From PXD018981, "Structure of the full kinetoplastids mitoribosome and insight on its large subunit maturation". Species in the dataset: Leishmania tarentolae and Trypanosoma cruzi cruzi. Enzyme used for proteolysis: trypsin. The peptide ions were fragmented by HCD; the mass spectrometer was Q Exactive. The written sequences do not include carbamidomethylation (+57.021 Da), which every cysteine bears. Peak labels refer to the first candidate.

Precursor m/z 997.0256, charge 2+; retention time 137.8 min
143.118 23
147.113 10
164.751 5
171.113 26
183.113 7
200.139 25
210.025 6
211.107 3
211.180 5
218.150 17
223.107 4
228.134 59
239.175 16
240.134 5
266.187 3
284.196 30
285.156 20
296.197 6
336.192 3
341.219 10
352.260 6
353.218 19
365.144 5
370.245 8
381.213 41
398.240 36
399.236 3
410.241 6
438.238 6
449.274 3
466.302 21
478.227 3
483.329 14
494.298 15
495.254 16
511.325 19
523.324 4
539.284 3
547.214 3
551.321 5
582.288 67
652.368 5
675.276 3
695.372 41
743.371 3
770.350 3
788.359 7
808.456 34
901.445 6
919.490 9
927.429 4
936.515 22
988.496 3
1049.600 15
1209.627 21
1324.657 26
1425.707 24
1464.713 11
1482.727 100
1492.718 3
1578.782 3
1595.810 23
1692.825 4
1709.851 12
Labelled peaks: 1482.727 [y(13)], 582.288 [y(5)], 228.134 [internal LN], 695.372 [y(6)], 381.213 [y(3)], 398.240 [b(4)], 808.456 [y(7)], 284.196 [b(3)], 171.113 [b(2)], 1324.657 [y(11)], 200.139 [y(2)-H2O], 1425.707 [y(12)], 143.118 [a(2)], 1595.810 [y(14)], 936.515 [y(8)], 1209.627 [y(10)], 285.156 [internal NLG], 511.325 [b(5)], 218.150 [y(2)], 495.254 [y(4)], 494.298 [b(5)-NH3], 1049.600 [y(9)], 483.329 [a(5)], 1709.851 [y(15)], 1464.713 [y(13)-H2O], 147.113 [y(1)], 341.219 [internal LLN], 919.490 [y(8)-NH3], 370.245 [a(4)], 551.321 [b(6)-NH3], 652.368 [b(7)-NH3], 365.144 [internal SNY], 1692.825 [y(15)-NH3], 927.429 [b(9)-NH3], 266.187 [b(3)-H2O], 1578.782 [y(14)-NH3], 478.227 [y(4)-NH3]
Top candidate: GLLNLGTDCLQLLSNYAK
ID confidence: confident, 99%
Modified residues: only the fixed ones | Molecular formula: C87H145N23O28S | Calculated monoisotopic mass: 1992.0350 Da | Mass error: +0.8 ppm | Matched intensity: 83% | Bonds covered: 16 of 17 | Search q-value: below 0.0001 | Protein: Uncharacterized protein (LtaPh_1612200, A0A640KCQ4) | Location: 708-725 | Organism: Leishmania tarentolae | Precursor neutral mass: 1992.037 Da | Order taken from the database: G1-L2